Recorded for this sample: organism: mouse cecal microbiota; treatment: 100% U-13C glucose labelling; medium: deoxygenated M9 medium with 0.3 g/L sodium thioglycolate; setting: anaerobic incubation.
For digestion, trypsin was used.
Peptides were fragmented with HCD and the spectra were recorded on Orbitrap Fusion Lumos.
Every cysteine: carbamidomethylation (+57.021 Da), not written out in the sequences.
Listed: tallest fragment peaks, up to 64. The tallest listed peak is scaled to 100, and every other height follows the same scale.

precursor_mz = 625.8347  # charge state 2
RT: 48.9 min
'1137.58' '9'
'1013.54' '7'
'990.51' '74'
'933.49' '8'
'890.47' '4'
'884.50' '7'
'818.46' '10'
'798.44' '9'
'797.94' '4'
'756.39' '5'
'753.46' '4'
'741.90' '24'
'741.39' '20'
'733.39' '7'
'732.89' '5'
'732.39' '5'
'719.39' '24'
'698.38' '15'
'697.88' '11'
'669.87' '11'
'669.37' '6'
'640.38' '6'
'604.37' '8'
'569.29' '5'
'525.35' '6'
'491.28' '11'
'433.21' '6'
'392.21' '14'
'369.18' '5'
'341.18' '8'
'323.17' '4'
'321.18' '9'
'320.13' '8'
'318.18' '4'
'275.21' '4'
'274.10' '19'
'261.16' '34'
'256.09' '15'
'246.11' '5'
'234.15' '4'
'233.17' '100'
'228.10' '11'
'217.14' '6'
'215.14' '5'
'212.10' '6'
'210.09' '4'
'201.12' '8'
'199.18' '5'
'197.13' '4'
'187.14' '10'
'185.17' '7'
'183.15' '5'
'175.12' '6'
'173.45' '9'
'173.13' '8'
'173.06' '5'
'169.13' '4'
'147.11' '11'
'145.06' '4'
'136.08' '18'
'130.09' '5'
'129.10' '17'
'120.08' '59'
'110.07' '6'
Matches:
1) LFGDVDIVASSK (99%)
Theoretical neutral mass: 1249.6554 Da | Precursor error: -0.5 ppm | Intensity explained: 58% | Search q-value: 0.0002 | Neutral mass: 1249.655 Da | Order not shown by the fragments: none
Peak identities: 147.11 [y1], 234.15 [y2], 321.18 [y3], 392.21 [y4], 491.28 [y5], 604.37 [y6], 719.39 [y7], 818.46 [y8], 933.49 [y9], 990.51 [y10], 1137.58 [y11], 569.29 [y11++], 261.16 [b2], 318.18 [b3], 433.21 [b4], 129.10 [y1-H2O], 130.09 [y1-NH3], 233.17 [a2], 145.06 [int(GD-CO)], 173.06 [int(GD)], 228.10 [int(ASS-H2O)], 246.11 [int(ASS)], 320.13 [int(FGD)], 120.08 [immonium F]